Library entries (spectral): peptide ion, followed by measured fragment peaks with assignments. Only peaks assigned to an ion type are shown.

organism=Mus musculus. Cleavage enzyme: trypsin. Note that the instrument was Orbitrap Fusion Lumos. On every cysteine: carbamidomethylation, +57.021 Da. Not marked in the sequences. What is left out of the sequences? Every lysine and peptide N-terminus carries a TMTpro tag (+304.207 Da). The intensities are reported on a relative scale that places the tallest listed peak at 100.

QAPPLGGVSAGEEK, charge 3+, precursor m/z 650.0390
MZ:216.097 ab:5 label:internal-SAG; MZ:305.214 ab:34 label:tag ion; MZ:325.187 ab:5 label:internal-PLGG; MZ:422.238 ab:5 label:internal-PPLGG
MZ:433.272 ab:34 label:b1+; MZ:451.319 ab:65 label:y1+; MZ:476.315 ab:5 label:a2+; MZ:504.309 ab:100 label:b2+
MZ:562.351 ab:11 label:y2-H2O+; MZ:580.361 ab:51 label:y2+; MZ:601.362 ab:62 label:b3+; MZ:698.415 ab:9 label:b4+
MZ:748.415 ab:40 label:y4-H2O+; MZ:766.425 ab:24 label:y4+; MZ:811.498 ab:12 label:b5+; MZ:837.462 ab:6 label:y5+
MZ:868.519 ab:14 label:b6+; MZ:924.494 ab:5 label:y6+; MZ:925.540 ab:25 label:b7+
Chance of being right: 99%

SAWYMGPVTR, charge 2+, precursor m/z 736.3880
MZ:136.075 ab:39 label:immonium Y; MZ:158.092 ab:17 label:y1-NH3+; MZ:159.091 ab:20 label:immonium W; MZ:175.119 ab:88 label:y1+
MZ:254.149 ab:12 label:internal-GPV; MZ:259.140 ab:23 label:y2-NH3+; MZ:305.214 ab:100 label:tag ion; MZ:392.246 ab:33 label:b1+
MZ:455.261 ab:18 label:y4-NH3+; MZ:463.283 ab:32 label:b2+; MZ:472.287 ab:23 label:y4+; MZ:512.282 ab:22 label:y5-NH3+
MZ:529.309 ab:32 label:y5+; MZ:621.367 ab:15 label:a3+; MZ:643.322 ab:12 label:y6-NH3+; MZ:649.362 ab:43 label:b3+
MZ:660.349 ab:16 label:y6+; MZ:784.431 ab:12 label:a4+; MZ:812.425 ab:48 label:b4+; MZ:823.411 ab:25 label:y7+
MZ:943.464 ab:15 label:b5+; MZ:1000.486 ab:32 label:b6+; MZ:1009.489 ab:17 label:y8+; MZ:1080.527 ab:24 label:y9+
Chance of being right: 99%

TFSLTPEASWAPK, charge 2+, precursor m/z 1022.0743
MZ:120.081 ab:3 label:immonium F; MZ:159.091 ab:9 label:immonium W; MZ:199.107 ab:6 label:internal-TP; MZ:227.102 ab:10 label:internal-PE
MZ:298.139 ab:10 label:internal-PEA; MZ:305.214 ab:21 label:tag ion; MZ:378.266 ab:7 label:a1+; MZ:385.172 ab:5 label:internal-PEAS
MZ:406.261 ab:20 label:b1+; MZ:451.319 ab:24 label:y1+; MZ:525.334 ab:6 label:a2+; MZ:535.320 ab:4 label:b2-H2O+
MZ:548.372 ab:100 label:y2+; MZ:553.329 ab:15 label:b2+; MZ:612.365 ab:5 label:a3+; MZ:619.409 ab:19 label:y3+
MZ:622.350 ab:8 label:b3-H2O+; MZ:640.361 ab:35 label:b3+; MZ:725.450 ab:14 label:a4+; MZ:735.433 ab:9 label:b4-H2O+
MZ:753.445 ab:34 label:b4+; MZ:805.489 ab:3 label:y4+; MZ:826.496 ab:8 label:a5+; MZ:836.482 ab:8 label:b5-H2O+
MZ:854.492 ab:48 label:b5+; MZ:892.513 ab:4 label:y5+; MZ:951.547 ab:3 label:b6+; MZ:1080.586 ab:10 label:b7+
MZ:1151.622 ab:7 label:b8+; MZ:1189.651 ab:8 label:y8+; MZ:1220.644 ab:7 label:b9-H2O+; MZ:1238.657 ab:8 label:b9+
Chance of being right: 99%

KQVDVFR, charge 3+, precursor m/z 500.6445
MZ:120.080 ab:33 label:immonium F; MZ:158.092 ab:17 label:y1-NH3+; MZ:175.118 ab:100 label:y1+; MZ:305.160 ab:11 label:y2-NH3+
MZ:305.214 ab:57 label:tag ion; MZ:369.261 ab:11 label:b1++; MZ:421.255 ab:91 label:y3+; MZ:865.573 ab:10 label:b2+
MZ:1079.669 ab:45 label:b4+; MZ:1499.919 ab:29 label:p+
Chance of being right: 85%

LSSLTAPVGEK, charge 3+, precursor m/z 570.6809
MZ:169.133 ab:51 label:internal-PV-CO; MZ:197.128 ab:21 label:internal-PV; MZ:254.149 ab:9 label:internal-PVG; MZ:305.214 ab:45 label:tag ion
MZ:390.303 ab:17 label:a1+; MZ:418.298 ab:54 label:b1+; MZ:451.320 ab:100 label:y1+; MZ:487.321 ab:11 label:b2-H2O+
MZ:505.330 ab:27 label:b2+; MZ:562.352 ab:5 label:y2-H2O+; MZ:564.366 ab:12 label:a3+; MZ:574.351 ab:27 label:b3-H2O+
MZ:580.362 ab:16 label:y2+; MZ:592.362 ab:74 label:b3+; MZ:637.383 ab:95 label:y3+; MZ:677.451 ab:11 label:a4+
MZ:687.435 ab:9 label:b4-H2O+; MZ:705.445 ab:33 label:b4+; MZ:736.452 ab:24 label:y4+; MZ:788.483 ab:60 label:b5-H2O+
MZ:806.493 ab:34 label:b5+; MZ:833.504 ab:32 label:y5+; MZ:859.519 ab:12 label:b6-H2O+; MZ:877.529 ab:13 label:b6+
Chance of being right: 99%